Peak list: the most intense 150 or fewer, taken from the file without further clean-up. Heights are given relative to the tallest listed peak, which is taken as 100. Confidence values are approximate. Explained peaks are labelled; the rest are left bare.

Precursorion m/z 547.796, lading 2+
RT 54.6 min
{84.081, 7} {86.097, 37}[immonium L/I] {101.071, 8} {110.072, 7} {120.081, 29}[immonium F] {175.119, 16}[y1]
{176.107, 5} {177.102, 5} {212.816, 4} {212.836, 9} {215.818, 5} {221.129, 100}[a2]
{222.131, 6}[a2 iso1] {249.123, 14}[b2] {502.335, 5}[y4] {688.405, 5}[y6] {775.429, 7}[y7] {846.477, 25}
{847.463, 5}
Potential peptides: {"TFASGEILTR": "very high"}
Modifications: none
Formula: C48H79N13O16
Share of listed intensity explained: 74%
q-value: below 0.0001

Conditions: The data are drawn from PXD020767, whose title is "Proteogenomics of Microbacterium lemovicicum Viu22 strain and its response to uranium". Material from Microbacterium sp. LEw-1055 was analysed. Experimental condition: strain: Viu22. Enzyme used for proteolysis: trypsin. Mass spectrometer: Q Exactive HF.